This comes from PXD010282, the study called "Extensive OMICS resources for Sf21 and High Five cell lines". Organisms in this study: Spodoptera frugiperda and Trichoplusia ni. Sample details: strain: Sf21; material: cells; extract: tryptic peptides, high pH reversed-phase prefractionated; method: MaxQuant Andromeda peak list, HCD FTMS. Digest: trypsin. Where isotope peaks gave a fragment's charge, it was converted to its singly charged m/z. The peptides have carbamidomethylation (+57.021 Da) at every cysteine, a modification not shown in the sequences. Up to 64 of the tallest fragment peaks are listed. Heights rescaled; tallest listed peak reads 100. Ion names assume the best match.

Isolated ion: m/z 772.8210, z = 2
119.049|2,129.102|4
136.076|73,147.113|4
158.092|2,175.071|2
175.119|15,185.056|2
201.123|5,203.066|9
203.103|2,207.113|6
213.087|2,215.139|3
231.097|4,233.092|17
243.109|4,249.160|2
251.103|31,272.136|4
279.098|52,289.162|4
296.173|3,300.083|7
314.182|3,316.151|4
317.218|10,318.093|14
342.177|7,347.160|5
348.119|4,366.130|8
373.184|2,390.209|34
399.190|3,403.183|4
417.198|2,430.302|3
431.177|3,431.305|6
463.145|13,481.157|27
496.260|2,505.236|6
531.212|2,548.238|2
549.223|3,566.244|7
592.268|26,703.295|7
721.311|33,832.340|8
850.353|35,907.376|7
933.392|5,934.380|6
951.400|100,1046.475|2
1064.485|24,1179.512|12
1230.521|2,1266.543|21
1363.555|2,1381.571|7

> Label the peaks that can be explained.
mz,ion
175.12,y(1)
289.16,y(2)
390.21,y(3)
505.24,y(4)
592.27,y(5)
721.31,y(6)
850.35,y(7)
951.40,y(8)
1064.49,y(9)
1179.51,y(10)
1266.54,y(11)
1381.57,y(12)
279.10,b(2)
366.13,b(3)
481.16,b(4)
158.09,y(1)-17
272.14,y(2)-17
373.18,y(3)-17
703.30,y(6)-18
832.34,y(7)-18
933.39,y(8)-18
934.38,y(8)-17
1046.48,y(9)-18
1363.56,y(12)-18
348.12,b(3)-18
463.15,b(4)-18
251.10,a(2)
175.07,internal-DS-28
185.06,internal-DS-18
203.07,internal-DS
203.10,internal-TE-28
213.09,internal-TE-18
215.14,internal-IT
231.10,internal-TE
300.08,internal-DSD-18
316.15,internal-SDI
318.09,internal-DSD
417.20,internal-SDIT
431.18,internal-DSDI
136.08,imm. Y

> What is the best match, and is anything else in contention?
{"YDSDITEESDTNR": 0.99}

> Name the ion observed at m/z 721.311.
The peak at m/z 721.311 is y(6): the last 6 residues (ESDTNR), charge 1+.